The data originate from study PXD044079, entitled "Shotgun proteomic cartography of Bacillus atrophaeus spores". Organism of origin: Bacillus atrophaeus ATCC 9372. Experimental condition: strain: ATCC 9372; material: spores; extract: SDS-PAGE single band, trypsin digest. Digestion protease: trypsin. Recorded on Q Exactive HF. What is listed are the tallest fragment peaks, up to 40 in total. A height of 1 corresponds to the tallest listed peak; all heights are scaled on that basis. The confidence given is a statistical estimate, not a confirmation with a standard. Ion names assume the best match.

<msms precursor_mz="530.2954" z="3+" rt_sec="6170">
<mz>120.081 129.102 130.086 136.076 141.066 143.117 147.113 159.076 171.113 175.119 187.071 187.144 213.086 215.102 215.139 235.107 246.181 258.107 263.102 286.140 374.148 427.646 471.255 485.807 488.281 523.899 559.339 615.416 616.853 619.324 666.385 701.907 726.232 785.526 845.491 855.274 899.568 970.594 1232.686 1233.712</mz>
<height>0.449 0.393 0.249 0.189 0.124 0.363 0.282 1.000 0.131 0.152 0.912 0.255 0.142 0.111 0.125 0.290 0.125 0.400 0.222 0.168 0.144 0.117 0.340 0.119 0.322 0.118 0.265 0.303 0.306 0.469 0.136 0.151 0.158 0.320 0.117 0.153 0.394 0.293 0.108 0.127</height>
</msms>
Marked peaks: y1 +K = 147.113 | y6 = 615.416 | y8 +GL = 785.526 | y9 +N = 899.568 | y10 +A = 970.594 | y10++ = 485.807 | y11++ +F = 559.339 | y12 +D = 1232.686 | y12++ = 616.853 | y13++ +V = 666.385 | y14++ +A = 701.907 | b2 +DA = 187.071 | b3 +A = 258.107 | y1-H2O = 129.102 | y1-NH3 = 130.086 | a2 = 159.076 | internal-AV-CO = 143.117 | internal-AV = 171.113 | internal-VD = 215.102 | internal-DF-CO = 235.107 | internal-DF = 263.102 | internal-AVD = 286.140 | immonium F = 120.081
Match: DAAVDFANGLGLGLKK
Reliability: 99%
Runners-up: none
PTMs: none | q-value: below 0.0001 | Protein: Peptidoglycan glycosyltransferase (Penicillin-binding proteins 1A and 1B) (BATR1942_09020, A0ABN3ZBA4) | Residues: 465-480 | Species: Bacillus atrophaeus | Observed mass: 1587.864 Da